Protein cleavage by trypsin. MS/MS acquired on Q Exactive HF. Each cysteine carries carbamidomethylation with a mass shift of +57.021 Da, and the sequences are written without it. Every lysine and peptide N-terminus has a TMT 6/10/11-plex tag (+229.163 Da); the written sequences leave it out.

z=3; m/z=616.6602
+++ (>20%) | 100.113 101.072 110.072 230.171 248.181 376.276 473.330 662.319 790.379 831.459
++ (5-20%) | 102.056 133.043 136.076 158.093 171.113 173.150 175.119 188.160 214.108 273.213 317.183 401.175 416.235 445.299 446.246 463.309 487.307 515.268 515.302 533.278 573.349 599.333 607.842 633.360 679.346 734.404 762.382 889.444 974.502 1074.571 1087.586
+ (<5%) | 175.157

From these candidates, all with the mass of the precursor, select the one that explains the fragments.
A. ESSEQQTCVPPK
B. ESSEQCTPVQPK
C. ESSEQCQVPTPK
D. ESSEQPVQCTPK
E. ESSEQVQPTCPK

ESSEQVQPTCPK, option E. Matched b and y ions by option: 6 for A, 6 for B, 6 for C, 7 for D and 12 for E.

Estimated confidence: 0.99
What each peak is: 101.072 immonium Q, 102.056 immonium E, 133.043 immonium C(cam), 230.171 whole tag, 317.183 y3++, 376.276 y1+, 416.235 y5++, 446.246 b2+, 473.330 y2+, 515.268 b3-H2O+, 533.278 b3+, 633.360 y3+, 662.319 b4+, 734.404 y4+, 762.382 a5+, 790.379 b5+, 831.459 y5+, 889.444 b6+